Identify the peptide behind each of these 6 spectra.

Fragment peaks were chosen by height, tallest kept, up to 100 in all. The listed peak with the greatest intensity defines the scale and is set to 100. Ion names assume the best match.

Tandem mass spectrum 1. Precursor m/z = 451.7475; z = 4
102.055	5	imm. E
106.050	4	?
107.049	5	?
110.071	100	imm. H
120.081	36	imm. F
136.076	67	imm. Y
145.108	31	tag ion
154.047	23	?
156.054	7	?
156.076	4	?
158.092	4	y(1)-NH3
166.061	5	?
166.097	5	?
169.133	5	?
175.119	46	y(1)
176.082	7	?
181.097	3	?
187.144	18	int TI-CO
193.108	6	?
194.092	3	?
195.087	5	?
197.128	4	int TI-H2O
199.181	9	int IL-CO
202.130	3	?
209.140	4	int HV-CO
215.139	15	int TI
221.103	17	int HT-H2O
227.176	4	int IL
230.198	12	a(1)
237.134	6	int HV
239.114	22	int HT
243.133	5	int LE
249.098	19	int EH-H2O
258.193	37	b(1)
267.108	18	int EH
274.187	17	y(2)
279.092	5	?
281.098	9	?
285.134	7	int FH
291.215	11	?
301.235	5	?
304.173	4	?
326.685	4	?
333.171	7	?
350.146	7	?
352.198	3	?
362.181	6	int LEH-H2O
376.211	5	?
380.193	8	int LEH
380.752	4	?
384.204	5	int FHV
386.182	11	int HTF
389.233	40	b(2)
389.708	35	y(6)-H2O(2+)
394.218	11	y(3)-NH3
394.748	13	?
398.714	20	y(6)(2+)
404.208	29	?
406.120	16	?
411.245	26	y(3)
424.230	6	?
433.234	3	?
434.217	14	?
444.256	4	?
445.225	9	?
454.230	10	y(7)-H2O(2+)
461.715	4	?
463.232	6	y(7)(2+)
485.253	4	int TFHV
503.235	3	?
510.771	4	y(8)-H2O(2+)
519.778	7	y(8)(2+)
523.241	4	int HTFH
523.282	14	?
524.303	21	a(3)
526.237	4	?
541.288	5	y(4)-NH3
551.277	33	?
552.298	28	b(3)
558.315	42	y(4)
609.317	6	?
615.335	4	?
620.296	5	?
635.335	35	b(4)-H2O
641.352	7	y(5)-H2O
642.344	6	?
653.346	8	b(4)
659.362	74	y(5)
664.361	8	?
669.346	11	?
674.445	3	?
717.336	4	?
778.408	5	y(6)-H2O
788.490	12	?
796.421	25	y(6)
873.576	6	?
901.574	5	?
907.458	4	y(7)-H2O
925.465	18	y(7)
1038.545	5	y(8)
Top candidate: [+144.1021]-IMYTILEHTFHVR
Chance of being right: 99%
Formula: C81[13C]3H130N21[15N]O20S
Share of listed intensity explained: 72%
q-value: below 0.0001
Species: Mus musculus

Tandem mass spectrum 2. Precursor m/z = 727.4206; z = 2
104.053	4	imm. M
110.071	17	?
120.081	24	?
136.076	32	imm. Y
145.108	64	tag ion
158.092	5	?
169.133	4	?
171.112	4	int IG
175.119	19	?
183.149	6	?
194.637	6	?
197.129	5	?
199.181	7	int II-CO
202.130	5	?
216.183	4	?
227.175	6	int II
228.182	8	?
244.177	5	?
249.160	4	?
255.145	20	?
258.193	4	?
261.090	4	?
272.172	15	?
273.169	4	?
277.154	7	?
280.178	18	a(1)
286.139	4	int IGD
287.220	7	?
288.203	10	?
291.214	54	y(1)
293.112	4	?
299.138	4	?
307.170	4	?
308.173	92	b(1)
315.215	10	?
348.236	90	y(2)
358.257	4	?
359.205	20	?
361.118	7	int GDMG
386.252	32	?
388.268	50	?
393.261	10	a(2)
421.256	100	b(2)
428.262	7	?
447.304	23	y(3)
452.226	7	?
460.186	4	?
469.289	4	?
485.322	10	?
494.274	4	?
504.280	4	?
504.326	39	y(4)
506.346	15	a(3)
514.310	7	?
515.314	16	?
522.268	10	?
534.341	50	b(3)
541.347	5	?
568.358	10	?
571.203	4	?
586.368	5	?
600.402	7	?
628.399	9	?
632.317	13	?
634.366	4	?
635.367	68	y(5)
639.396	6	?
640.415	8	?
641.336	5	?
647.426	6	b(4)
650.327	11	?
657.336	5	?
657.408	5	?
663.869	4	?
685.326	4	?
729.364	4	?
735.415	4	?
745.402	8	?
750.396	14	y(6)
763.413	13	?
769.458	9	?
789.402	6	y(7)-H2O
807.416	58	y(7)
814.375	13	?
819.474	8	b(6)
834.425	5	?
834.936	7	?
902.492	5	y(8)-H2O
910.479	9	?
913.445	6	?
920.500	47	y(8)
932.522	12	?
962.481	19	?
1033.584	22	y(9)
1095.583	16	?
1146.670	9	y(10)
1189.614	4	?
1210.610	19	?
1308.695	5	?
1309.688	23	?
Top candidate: [+144.1021]-YIIIGDMGVGK[+144.1021]
Chance of being right: 99%
Formula: C61[13C]6H112N14[15N]2O17S
Share of listed intensity explained: 57%
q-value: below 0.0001
Species: Mus musculus

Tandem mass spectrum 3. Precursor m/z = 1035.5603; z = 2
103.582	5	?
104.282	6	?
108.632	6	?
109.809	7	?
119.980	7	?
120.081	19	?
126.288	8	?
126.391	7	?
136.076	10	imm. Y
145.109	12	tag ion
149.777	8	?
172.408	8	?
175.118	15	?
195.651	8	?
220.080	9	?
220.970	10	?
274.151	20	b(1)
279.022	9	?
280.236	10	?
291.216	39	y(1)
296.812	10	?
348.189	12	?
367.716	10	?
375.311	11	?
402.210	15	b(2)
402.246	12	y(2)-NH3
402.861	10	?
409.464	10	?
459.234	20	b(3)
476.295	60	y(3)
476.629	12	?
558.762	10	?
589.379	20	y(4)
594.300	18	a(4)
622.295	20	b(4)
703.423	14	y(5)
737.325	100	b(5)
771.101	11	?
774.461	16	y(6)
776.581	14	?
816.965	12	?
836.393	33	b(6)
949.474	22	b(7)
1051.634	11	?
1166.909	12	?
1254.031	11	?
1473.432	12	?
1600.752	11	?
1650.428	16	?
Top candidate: [+144.1021]-EQGYDVIAYLANIGQK[+144.1021]
Chance of being right: 99%
Formula: C88[13C]6H148N22[15N]2O28
Share of listed intensity explained: 56%
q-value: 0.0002
Species: Mus musculus

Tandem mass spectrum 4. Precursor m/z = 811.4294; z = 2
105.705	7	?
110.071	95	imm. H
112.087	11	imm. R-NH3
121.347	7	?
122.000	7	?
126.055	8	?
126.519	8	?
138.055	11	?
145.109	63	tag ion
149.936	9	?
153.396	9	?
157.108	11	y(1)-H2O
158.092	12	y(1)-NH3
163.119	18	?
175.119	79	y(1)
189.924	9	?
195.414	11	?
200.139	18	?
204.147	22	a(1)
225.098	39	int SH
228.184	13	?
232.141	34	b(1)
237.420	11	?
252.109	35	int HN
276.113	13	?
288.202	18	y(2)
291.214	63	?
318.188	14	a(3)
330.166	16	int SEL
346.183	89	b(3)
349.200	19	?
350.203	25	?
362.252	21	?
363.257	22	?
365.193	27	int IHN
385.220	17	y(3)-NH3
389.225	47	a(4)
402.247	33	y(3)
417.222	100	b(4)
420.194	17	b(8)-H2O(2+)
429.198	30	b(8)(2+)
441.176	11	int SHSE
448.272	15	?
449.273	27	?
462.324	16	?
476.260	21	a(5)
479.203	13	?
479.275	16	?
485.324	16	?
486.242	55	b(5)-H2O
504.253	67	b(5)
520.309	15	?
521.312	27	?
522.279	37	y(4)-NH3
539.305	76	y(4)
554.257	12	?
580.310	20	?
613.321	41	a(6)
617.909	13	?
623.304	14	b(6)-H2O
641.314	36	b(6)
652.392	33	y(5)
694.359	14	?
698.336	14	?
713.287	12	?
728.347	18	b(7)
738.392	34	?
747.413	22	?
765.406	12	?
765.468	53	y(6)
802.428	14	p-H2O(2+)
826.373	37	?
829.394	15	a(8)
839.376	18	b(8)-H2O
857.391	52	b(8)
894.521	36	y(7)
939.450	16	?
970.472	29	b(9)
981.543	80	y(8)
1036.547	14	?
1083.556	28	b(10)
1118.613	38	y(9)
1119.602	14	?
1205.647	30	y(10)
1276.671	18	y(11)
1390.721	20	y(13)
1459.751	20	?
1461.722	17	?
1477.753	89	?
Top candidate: [+144.1021]-SGGASHSELIHNLR
Chance of being right: 99%
Formula: C65[13C]3H112N23[15N]O22
Share of listed intensity explained: 67%
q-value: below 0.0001
Species: Mus musculus

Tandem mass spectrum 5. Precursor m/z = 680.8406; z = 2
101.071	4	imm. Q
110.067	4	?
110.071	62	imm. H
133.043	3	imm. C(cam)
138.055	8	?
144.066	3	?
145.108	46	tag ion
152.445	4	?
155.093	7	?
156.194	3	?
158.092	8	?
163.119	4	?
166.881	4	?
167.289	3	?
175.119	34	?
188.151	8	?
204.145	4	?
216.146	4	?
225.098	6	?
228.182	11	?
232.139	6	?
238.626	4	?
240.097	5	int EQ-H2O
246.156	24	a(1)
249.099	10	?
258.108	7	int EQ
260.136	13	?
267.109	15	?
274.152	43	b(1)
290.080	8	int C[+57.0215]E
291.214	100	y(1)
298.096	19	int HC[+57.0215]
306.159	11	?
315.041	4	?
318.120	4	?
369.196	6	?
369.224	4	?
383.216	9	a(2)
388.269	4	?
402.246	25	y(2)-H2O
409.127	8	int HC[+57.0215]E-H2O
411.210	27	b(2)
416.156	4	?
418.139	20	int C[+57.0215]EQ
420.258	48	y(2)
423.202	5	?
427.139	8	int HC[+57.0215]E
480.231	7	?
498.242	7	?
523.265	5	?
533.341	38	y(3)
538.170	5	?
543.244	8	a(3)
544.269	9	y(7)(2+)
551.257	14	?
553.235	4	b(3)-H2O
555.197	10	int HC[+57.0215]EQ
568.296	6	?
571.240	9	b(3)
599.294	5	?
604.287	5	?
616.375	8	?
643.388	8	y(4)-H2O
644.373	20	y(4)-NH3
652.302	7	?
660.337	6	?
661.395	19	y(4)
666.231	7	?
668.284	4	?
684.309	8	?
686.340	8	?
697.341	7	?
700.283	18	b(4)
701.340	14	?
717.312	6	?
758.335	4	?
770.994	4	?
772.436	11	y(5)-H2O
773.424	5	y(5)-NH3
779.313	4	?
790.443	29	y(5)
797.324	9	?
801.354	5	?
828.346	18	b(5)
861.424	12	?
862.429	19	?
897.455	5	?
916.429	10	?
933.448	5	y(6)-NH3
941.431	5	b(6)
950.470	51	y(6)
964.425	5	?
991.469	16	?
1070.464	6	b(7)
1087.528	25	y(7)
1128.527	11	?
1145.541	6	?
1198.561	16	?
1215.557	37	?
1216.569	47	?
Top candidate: [+144.1021]-EHC[+57.0215]EQLEK[+144.1021]
Chance of being right: 99%
Formula: C51[13C]6H93N15[15N]2O19S
Share of listed intensity explained: 58%
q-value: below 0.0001
Species: Mus musculus

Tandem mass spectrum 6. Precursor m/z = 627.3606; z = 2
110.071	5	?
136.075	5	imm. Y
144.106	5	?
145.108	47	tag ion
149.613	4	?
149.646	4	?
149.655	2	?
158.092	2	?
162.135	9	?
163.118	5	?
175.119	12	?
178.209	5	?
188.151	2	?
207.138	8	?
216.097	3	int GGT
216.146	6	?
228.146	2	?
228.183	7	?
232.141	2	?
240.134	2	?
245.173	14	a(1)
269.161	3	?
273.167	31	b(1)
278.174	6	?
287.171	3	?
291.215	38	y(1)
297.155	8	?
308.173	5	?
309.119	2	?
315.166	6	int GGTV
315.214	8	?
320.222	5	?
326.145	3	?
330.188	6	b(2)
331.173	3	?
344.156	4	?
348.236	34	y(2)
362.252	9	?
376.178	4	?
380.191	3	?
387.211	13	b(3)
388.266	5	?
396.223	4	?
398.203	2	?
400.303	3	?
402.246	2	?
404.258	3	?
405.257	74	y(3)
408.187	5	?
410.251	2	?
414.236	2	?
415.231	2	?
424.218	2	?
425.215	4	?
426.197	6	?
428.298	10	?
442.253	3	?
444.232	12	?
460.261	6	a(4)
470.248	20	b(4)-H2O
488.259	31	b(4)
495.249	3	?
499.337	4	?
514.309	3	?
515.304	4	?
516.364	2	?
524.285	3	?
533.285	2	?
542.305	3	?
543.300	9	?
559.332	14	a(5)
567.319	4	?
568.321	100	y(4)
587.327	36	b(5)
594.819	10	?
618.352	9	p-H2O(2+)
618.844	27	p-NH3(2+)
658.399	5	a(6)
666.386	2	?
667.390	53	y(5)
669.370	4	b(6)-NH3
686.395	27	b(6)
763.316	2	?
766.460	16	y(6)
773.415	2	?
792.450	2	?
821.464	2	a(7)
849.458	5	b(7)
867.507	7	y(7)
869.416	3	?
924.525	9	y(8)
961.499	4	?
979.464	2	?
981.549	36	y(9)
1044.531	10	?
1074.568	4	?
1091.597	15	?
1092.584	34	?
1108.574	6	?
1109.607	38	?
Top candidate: [+144.1021]-QGGTVVYGGK[+144.1021]
Chance of being right: 99%
Formula: C50[13C]6H92N14[15N]2O16
Share of listed intensity explained: 63%
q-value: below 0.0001
Species: Mus musculus

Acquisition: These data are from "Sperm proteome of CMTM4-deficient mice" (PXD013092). This one is from Mus musculus. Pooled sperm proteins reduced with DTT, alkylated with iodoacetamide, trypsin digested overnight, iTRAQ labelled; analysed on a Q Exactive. Conditions of this sample: material: sperm; itraq mix: Cmtm4 knockout and wild type. Digestion protease: trypsin. MS instrument: Q Exactive.